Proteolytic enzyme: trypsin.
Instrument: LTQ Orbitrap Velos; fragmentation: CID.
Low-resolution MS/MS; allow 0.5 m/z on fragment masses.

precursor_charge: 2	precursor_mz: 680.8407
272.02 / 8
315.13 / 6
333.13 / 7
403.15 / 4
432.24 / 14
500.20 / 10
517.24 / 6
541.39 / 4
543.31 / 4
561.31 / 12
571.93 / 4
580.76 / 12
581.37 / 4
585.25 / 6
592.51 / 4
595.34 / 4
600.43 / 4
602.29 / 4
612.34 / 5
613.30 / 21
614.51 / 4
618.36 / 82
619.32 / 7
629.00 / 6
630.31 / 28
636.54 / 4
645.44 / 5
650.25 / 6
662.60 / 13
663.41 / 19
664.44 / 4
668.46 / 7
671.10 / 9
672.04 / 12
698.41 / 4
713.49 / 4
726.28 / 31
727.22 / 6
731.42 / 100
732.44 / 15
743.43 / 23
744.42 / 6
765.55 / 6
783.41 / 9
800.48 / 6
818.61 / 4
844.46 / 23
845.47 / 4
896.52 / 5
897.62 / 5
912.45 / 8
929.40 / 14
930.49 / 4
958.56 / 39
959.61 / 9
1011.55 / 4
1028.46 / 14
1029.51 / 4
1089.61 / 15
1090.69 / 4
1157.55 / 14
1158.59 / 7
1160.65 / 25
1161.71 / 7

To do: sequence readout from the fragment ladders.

A precursor at m/z 680.8407 with charge 2+ means a neutral mass of 1359.667 Da.

y ions: C-terminus first, starting mass water plus a proton (19.018):
y 333.13: +314.11 = a gap that may be K/Q + W (this step gives no order)
y 432.24: +99.11 = V
y 561.31: +129.07 = E
y 618.36: +57.05 = G
y 731.42: +113.06 = L/I
y 844.46: +113.04 = L/I
y 958.56: +114.10 = N
y 1089.61: +131.05 = M
y 1160.65: +71.04 = A
Delta (MH+ - last y): 200.02 = a gap that may be A + E, or L/I + S, or T + V (this step gives no order)

From a start of one proton (1.007), the b ions read from the N-terminal end:
b 272.02: +271.01 = a gap that may be C(+71.04) + P, or D + R (this step gives no order)
b 403.15: +131.13 = M
b 517.24: +114.09 = N
b 630.31: +113.07 = L/I
b 743.43: +113.12 = L/I
b 800.48: +57.05 = G
b 929.40: +128.92 = E
b 1028.46: +99.06 = V
b 1157.55: +129.09 = E
Taking water and the last b ion from MH+ leaves 185.11 = a gap that may be A + N, or G + K/Q (this step gives no order)

Together the steps give <200.02>AMNLLGEVE<185.11>, with each open stretch written as its mass. I and L are not distinguished.

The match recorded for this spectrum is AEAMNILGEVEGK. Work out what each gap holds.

AE accounts for the 200.02 gap (calc. 200.080).
GK accounts for the 185.11 gap (calc. 185.116).
Total: 1359.670 Da calculated, 1359.667 Da from the precursor.

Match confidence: 0.99
Marked peaks: {"y3": 333.13, "y4": 432.24, "y5": 561.31, "y6": 618.36, "y7": 731.42, "y8": 844.46, "y9": 958.56, "y10": 1089.61, "y11": 1160.65, "y11^2": 580.76, "y12^2": 645.44, "b3": 272.02, "b4": 403.15, "b5": 517.24, "b6": 630.31, "b7": 743.43, "b8": 800.48, "b9": 929.40, "b10": 1028.46, "b11": 1157.55, "y3-H2O": 315.13, "y5-H2O": 543.31, "y7-H2O": 713.49, "b5-NH3": 500.20, "b6-H2O": 612.34, "b6-NH3": 613.30, "b7-NH3": 726.28, "b8-NH3": 783.41, "b9-NH3": 912.45, "b10-NH3": 1011.55, "a6": 602.29, "p-H2O^2": 672.04, "y6 isotope": 619.32, "b7-NH3 isotope": 727.22, "y7 isotope": 732.44, "b7 isotope": 744.42, "y8 isotope": 845.47, "b9 isotope": 930.49, "y9 isotope": 959.61, "b10 isotope": 1029.51, "y10 isotope": 1090.69, "b11 isotope": 1158.59, "y11 isotope": 1161.71}